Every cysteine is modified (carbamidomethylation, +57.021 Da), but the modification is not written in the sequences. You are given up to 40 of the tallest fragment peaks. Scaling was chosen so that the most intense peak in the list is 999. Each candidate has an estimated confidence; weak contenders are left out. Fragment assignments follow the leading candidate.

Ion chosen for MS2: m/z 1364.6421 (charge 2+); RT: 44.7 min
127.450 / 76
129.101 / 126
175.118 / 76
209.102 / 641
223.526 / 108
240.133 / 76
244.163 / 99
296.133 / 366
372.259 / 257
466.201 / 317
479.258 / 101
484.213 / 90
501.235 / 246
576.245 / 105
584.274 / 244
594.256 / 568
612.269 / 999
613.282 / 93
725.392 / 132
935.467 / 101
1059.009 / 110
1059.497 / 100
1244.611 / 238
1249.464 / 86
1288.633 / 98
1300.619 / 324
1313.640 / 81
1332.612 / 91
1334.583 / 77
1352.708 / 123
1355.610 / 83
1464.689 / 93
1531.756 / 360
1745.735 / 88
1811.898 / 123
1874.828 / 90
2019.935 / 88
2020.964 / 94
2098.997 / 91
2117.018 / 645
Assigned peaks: 244.163: y2; 372.259: y3; 725.392: y6; 1288.633: y11; 1531.756: y14; 2019.935: y18; 2117.018: y19; 1059.009: y19²⁺; 209.102: b2; 296.133: b3; 484.213: b5; 612.269: b6; 129.101: y1-H2O; 2098.997: y19-H2O; 466.201: b5-H2O; 594.256: b6-H2O; 584.274: a6; 1355.610: precursor-H2O²⁺
Matches: {"AHSSTQPPEFDSGVETFSVHTDKPK": "90%"}
Mods: none
Molecular formula: C119H178N32O42
Monoisotopic mass: 2727.2776 Da
Precursor error: -2.9 ppm
Bonds covered: 10 of 24
From protein: Tight junction protein 1 (Tjp1, P39447)
Protein positions: 1574-1598
Residues whose order the peaks leave open: A1-H2, S4-T5, P8-D11, S12-V14, E15-V19, H20-D22, P24-K25

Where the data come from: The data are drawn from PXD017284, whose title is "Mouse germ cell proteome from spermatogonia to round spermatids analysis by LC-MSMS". Sample origin: Mus musculus. Sample details: material: male germ cells; fraction: fraction 1. Digestion was done with trypsin. How were the spectra acquired? On Q Exactive HF, using HCD.